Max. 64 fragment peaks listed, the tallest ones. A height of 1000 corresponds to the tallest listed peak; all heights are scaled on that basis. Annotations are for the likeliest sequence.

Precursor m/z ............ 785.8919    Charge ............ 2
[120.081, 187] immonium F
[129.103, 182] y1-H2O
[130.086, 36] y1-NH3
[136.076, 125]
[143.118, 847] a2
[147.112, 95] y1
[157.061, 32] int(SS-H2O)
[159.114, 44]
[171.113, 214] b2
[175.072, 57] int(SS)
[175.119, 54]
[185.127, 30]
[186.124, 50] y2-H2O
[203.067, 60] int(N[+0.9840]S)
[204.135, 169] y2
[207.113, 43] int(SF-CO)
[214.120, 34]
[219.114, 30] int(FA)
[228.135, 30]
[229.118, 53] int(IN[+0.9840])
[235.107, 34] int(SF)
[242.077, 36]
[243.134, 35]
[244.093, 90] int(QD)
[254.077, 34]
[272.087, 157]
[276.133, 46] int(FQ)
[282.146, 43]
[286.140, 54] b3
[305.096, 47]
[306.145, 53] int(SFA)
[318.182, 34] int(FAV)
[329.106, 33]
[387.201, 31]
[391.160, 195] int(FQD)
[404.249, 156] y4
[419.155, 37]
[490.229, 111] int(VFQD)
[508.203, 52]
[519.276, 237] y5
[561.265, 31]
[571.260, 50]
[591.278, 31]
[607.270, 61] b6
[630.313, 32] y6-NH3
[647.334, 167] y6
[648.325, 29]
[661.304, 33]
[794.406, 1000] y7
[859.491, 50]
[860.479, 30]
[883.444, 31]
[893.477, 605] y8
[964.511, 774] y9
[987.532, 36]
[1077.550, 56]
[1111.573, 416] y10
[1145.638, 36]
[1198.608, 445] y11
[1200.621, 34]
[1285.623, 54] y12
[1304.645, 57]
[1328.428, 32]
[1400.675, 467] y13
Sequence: GIN[+0.9840]SSFAVFQDVTGK (0.99)
PTMs: deamidation on N3
Monoisotopic mass: 1569.7675 Da
Explained intensity: 84%
Backbone bonds with an ion: 12 of 14
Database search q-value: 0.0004
From protein: Ketol-acid reductoisomerase, mitochondrial (BJF96_g7234, A0A2J8BXJ1)
Protein positions: 219-233
Taxon: Verticillium dahliae
Observed mass: 1569.769 Da

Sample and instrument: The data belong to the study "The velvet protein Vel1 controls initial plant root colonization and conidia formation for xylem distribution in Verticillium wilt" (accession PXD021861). This sample is of Verticillium dahliae JR2 origin. Experimental condition: strain: JR2; material: mycelium; medium: potato dextrose medium; time: 72 h growth; extract: GFP-Trap affinity pull-down. The digestion used trypsin. Mass spectrometer: Q Exactive HF. Multiply charged fragments may be listed at their singly charged m/z, since the data were charge-deconvoluted.